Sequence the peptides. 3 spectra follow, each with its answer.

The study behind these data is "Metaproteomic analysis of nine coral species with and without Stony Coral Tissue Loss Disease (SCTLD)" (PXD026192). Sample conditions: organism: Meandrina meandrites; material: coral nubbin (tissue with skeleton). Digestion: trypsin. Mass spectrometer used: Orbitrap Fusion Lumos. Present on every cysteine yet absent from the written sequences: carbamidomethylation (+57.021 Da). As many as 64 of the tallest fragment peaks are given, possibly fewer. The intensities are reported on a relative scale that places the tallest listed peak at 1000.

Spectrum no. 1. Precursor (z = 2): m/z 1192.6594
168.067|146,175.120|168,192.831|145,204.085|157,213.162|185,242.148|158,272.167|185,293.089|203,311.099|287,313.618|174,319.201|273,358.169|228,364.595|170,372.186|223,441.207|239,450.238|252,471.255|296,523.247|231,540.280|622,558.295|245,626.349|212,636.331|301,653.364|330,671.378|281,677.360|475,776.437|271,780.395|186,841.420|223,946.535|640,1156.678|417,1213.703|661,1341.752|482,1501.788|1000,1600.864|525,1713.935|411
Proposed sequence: ISIGSNVLVCGAGPIGLVNLMTAK (0.90)
PTMs: only the fixed ones; Monoisotopic mass: 2383.2967 Da; Backbone bonds with an ion: 11 of 23; Neutral mass: 2383.304 Da; Order not shown by the fragments: I1-V7, G11-A12, P14-I15, G16-L17, N19-L20, T22-K24
Fragment annotation: {"y3": 319.20, "y4": 450.24, "y6": 677.36, "y7": 776.44, "y9": 946.54, "y11": 1156.68, "y12": 1213.70, "y14": 1341.75, "y15": 1501.79, "y16": 1600.86, "y17": 1713.94, "b7": 671.38, "b7-H2O": 653.36, "int(IGSN)": 372.19}

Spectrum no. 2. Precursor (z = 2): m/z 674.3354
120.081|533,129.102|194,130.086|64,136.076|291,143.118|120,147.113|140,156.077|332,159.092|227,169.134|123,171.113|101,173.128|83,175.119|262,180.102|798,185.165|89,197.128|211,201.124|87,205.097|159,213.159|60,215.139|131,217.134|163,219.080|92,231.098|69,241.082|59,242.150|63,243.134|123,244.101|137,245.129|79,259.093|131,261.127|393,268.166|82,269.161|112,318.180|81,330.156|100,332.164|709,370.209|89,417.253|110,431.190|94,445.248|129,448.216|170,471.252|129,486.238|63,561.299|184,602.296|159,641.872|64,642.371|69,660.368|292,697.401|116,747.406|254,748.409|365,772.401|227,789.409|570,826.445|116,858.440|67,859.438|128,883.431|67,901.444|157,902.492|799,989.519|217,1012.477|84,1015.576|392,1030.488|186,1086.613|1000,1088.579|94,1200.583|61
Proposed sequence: FGIEEGLMTTIH (0.99)
PTMs: none; Monoisotopic mass: 1346.6540 Da; Backbone bonds with an ion: 10 of 11; Neutral mass: 1346.656 Da; Order not shown by the fragments: G6-L7
Fragment annotation: {"y1": 156.08, "y2": 269.16, "y3": 370.21, "y4": 471.25, "y5": 602.30, "y7": 772.40, "y8": 901.44, "y9": 1030.49, "y11": 1200.58, "b2": 205.10, "b3": 318.18, "y8-H2O": 883.43, "y9-H2O": 1012.48, "Imm-F": 120.08}

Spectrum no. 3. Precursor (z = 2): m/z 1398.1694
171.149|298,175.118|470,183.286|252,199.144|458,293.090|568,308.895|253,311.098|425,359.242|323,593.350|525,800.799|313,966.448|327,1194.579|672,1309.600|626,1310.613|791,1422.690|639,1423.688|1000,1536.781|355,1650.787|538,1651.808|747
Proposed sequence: VVLDGEECQIDILDTAGQEDYAAIR as its M+2 isotope (0.90)
PTMs: only the fixed ones; Monoisotopic mass: 2792.3175 Da; Backbone bonds with an ion: 8 of 24; Neutral mass: 2794.324 Da (M+2 peak); Order not shown by the fragments: L3-I10, D11-I12, T15-D20, Y21-A22, A23-I24
Fragment annotation: {"y1": 175.12, "y3": 359.24, "y5": 593.35, "y11": 1194.58, "y12": 1309.60, "y13": 1422.69, "y15": 1650.79, "b2": 199.14, "a2": 171.15, "y12 13C": 1310.61, "y13 13C": 1423.69}